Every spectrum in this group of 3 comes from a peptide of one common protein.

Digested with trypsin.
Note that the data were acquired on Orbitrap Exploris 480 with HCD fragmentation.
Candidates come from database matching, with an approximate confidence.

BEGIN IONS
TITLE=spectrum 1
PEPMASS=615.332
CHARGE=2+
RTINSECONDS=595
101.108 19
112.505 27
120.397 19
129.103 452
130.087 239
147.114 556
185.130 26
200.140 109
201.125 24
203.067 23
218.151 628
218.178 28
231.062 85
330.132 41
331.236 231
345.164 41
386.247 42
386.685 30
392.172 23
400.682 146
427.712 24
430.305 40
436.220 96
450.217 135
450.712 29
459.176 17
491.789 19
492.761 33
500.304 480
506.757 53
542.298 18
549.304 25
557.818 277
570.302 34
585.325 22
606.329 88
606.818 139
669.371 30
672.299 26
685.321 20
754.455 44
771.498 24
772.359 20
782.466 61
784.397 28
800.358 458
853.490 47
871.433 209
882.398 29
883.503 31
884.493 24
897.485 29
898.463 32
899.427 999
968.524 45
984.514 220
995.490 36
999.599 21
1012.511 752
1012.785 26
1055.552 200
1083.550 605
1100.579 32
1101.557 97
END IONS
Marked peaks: y1 +K = 147.114, y2 +A = 218.151, y3 +L = 331.236, y4 +V = 430.305, y7++ +RGQ = 386.247, y9 +VE = 999.599, y9++ = 500.304, y10++ +D = 557.818, b2 +DD = 231.062, b3 +V = 330.132, b4 +E = 459.176, b6 +RG = 672.299, b7 +Q = 800.358, b7++ = 400.682, b8 +V = 899.427, b8++ = 450.217, b9 +L = 1012.511, b9++ = 506.757, b10 +A = 1083.550, y1-H2O = 129.103, y1-NH3 = 130.087, y2-H2O = 200.140, y2-NH3 = 201.125, y7-NH3 = 754.455, y8-NH3 = 883.503, y9-NH3++ = 491.789, y10-NH3++ = 549.304, b7-NH3++ = 392.172, b8-NH3 = 882.398, b9-NH3 = 995.490, a2 = 203.067, a7 = 772.359, a8 = 871.433, a9 = 984.514, a10 = 1055.552, p-H2O++ = 606.329, p-NH3++ = 606.818, int(LA) = 185.130, imm K = 101.108
Candidate sequences:
- DDVERGQVLAK (prob. 0.99)

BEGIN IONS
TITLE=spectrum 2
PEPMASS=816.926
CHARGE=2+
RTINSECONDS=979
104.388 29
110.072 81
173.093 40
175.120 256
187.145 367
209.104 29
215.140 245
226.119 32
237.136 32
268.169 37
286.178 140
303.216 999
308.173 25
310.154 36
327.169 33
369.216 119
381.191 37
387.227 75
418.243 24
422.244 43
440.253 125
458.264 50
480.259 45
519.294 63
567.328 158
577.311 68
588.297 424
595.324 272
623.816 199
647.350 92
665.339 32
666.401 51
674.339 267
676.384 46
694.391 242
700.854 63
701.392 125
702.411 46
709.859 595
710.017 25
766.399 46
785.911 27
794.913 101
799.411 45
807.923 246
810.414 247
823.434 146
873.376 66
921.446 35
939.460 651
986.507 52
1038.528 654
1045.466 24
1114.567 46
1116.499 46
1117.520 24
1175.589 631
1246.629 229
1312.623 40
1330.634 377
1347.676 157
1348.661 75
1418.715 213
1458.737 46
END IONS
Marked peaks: y1 +R = 175.120, y2 +K = 303.216, y3 +D = 418.243, y4 +T = 519.294, y5 +Q = 647.350, y6 +Y = 810.414, y7 +E = 939.460, y8 +V = 1038.528, y9 +H = 1175.589, y9++ = 588.297, y10 +A = 1246.629, y10++ = 623.816, y11 +T = 1347.676, y11++ = 674.339, y12 +A = 1418.715, y12++ = 709.859, y13++ +I = 766.399, b2 +TI = 215.140, b3 +A = 286.178, b4 +T = 387.227, b5 +A = 458.264, b6 +H = 595.324, b7 +V = 694.391, b8 +E = 823.434, b9 +Y = 986.507, b10 +Q = 1114.567, b12 +TD = 1330.634, b13 +K = 1458.737, y7-H2O = 921.446, y11-H2O++ = 665.339, y12-H2O++ = 700.854, b3-H2O = 268.169, b4-H2O = 369.216, b5-H2O = 440.253, b6-H2O = 577.311, b7-H2O = 676.384, b12-H2O = 1312.623, a2 = 187.145, a6 = 567.328, a7 = 666.401, p-H2O++ = 807.923, int(AT) = 173.093, int(AH) = 209.104, int(HV) = 237.136, int(AHV) = 308.173, int(TAH) = 310.154, int(ATAH) = 381.191, imm H = 110.072
Candidate sequences:
- TIATAHVEYQTDKR (prob. 0.99)

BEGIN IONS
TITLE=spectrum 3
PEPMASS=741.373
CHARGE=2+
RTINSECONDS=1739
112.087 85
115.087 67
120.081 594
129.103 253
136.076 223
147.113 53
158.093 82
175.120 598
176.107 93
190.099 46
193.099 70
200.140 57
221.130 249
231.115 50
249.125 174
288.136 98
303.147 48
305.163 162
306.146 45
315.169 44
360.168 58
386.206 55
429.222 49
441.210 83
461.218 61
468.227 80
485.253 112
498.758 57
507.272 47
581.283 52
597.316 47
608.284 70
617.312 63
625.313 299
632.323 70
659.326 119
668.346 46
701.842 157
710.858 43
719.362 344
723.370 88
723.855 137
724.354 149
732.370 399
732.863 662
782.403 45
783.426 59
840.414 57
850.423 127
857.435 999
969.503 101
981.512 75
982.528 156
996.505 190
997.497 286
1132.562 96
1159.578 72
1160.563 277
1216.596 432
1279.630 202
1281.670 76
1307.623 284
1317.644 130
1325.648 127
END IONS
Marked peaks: y1 +R = 175.120, y3 +YF = 485.253, y4 +F = 632.323, y6 +PQ = 857.435, y6++ = 429.222, y7++ +R = 507.272, y9++ +GY = 617.312, b2 +FT = 249.125, b3 +G = 306.146, b5 +YR = 625.313, b7 +PQ = 850.423, b8 +F = 997.497, b9 +Y = 1160.563, b10 +F = 1307.623, y1-NH3 = 158.093, y2-NH3 = 305.163, y3-NH3 = 468.227, y6-NH3 = 840.414, y7-NH3 = 996.505, y7-NH3++ = 498.758, y8-NH3 = 1159.578, y9-NH3 = 1216.596, y10-NH3 = 1317.644, y10-NH3++ = 659.326, b2-H2O = 231.115, b3-H2O = 288.136, b5-NH3 = 608.284, a2 = 221.130, a5 = 597.316, a8 = 969.503, a9 = 1132.562, a10 = 1279.630, p-H2O++ = 732.370, p-NH3++ = 732.863, imm R-NH3 = 112.087, imm F = 120.081, imm Y = 136.076
Candidate sequences:
- FTGYRPQFYFR (prob. 0.99)

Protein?
Elongation factor Tu (tuf, A0A4P6HN18, Solidesulfovibrio carbinolicus).

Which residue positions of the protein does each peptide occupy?
TIATAHVEYQTDKR (62-75), DDVERGQVLAK (288-298), FTGYRPQFYFR (327-337).

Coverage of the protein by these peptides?
9% of the sequence (36 out of 397 residues).